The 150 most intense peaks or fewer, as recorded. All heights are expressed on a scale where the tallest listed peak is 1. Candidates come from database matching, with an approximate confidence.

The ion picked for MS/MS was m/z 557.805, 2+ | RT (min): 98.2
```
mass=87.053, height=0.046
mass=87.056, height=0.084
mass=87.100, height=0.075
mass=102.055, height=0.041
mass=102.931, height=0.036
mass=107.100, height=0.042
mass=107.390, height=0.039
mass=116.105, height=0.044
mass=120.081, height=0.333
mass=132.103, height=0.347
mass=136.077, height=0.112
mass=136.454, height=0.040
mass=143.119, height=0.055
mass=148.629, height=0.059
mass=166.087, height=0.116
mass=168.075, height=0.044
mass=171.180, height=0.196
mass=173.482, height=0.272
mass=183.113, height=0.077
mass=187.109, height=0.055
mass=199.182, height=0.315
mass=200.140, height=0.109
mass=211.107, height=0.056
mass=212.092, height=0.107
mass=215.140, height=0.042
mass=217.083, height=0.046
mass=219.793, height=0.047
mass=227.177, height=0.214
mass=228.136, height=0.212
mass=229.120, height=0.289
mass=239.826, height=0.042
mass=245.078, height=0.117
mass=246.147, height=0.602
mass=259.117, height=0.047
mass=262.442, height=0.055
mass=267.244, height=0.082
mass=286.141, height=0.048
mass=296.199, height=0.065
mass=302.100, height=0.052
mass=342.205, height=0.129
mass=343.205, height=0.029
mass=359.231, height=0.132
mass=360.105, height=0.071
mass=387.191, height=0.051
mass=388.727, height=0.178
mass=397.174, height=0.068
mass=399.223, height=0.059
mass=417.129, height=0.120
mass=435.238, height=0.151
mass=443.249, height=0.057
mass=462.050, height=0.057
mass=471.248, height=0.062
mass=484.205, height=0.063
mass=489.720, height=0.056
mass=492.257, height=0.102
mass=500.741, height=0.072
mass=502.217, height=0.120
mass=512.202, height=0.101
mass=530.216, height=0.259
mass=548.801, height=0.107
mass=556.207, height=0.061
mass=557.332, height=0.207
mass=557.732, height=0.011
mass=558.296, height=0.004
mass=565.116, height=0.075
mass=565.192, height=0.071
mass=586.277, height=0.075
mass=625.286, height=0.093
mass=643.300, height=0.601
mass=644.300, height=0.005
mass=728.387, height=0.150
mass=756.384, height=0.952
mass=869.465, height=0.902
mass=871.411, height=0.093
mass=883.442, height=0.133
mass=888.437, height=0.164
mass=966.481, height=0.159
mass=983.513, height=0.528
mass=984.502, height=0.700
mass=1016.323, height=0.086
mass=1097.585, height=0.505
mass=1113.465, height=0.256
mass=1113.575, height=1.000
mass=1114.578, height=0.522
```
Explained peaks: 132.10 y1 +L; 246.15 y2 +N; 359.23 y3 +L; 888.44 y8; 227.18 b2 +II; 342.21 b3 +D; 471.25 b4 +E; 586.28 b5 +D; 643.30 b6 +G; 756.38 b7 +L; 869.47 b8 +L; 983.51 b9 +N; 228.14 y2-18; 229.12 y2-17; 871.41 y8-17; 984.50 y9-17; 625.29 b6-18; 966.48 b9-17; 199.18 a2; 728.39 a7; 548.80 precursor-18^2; 217.08 int(DE-28); 245.08 int(DE); 286.14 int(DGL); 302.10 int(EDG); 360.11 int(DED); 417.13 int(DEDG); 87.06 imm(N); 102.06 imm(E); 343.21 b3+i; 644.30 b6+i
Likeliest peptide: IIDEDGLLNL, confident
Chemical formula: C49H83N11O18
Monoisotopic mass: 1113.5918 Da
Share of listed intensity explained: 53%
Protein: Replication factor C subunit 1 (RFC1, P35251)
Protein's organism: Homo sapiens
Residues whose order the peaks leave open: none

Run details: Species of origin: Homo sapiens. The sample: run type: fraction series; strain: SK-N-MC expressing HLA-A*02:01; material: cells; health: Ewing sarcoma; treatment: untreated; extract: HLA class I peptides (bb7.2 immunoprecipitation); fraction: 2. No enzymatic digestion preceded the measurement of these peptides. The data come from Orbitrap Fusion.